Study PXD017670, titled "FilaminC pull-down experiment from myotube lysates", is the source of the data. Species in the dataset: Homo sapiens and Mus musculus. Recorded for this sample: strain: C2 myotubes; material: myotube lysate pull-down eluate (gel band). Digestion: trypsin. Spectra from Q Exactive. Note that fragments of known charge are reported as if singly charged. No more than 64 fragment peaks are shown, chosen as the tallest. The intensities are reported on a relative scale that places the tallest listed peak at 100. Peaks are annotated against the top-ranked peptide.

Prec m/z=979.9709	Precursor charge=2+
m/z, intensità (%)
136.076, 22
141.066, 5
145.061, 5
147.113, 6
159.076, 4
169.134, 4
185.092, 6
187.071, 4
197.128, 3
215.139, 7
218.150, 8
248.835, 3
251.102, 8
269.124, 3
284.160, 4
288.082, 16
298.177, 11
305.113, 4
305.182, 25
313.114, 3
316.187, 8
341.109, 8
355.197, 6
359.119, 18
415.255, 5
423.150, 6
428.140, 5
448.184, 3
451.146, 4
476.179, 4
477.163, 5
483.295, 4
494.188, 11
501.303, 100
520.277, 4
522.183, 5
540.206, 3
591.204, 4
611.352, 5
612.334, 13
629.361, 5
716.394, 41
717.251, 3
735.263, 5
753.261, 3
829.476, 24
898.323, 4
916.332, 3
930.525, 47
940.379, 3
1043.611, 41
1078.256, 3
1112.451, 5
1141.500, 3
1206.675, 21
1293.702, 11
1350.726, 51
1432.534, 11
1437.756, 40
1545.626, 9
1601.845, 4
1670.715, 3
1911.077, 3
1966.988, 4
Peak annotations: 147.11 = y(1), 218.15 = y(2), 305.18 = y(3), 501.30 = y(5), 629.36 = y(6), 716.39 = y(7), 829.48 = y(8), 930.53 = y(9), 1043.61 = y(10), 1206.68 = y(11), 1293.70 = y(12), 1350.73 = y(13), 1437.76 = y(14), 187.07 = b(2), 359.12 = b(4), 522.18 = b(5), 916.33 = b(9), 483.30 = y(5)-H2O, 611.35 = y(6)-H2O, 612.33 = y(6)-NH3, 341.11 = b(4)-H2O, 591.20 = b(6)-H2O, 735.26 = b(8)-H2O, 898.32 = b(9)-H2O, 1112.45 = b(11)-H2O, 159.08 = a(2), 494.19 = a(5), 145.06 = internal SG, 169.13 = internal PV-CO, 197.13 = internal PV, 215.14 = internal LT, 251.10 = internal YS, 284.16 = internal PVS, 288.08 = internal N(+0.98)GD, 355.20 = internal PVSA, 415.26 = internal LTLS, 423.15 = internal GDYS, 451.15 = internal N(+0.98)GDY, 136.08 = immonium Y
Leading candidate: AN(+0.98)GDYSGSYLTLSQPVSAK
P(correct): 98%
Mods: deamidation on N2
Error: +0.2 ppm
Share of listed intensity explained: 84%
Backbone bonds with an ion: 15 of 18
Protein match: Pleckstrin homology-like domain family B member 2 (Phldb2, Q8K1N2)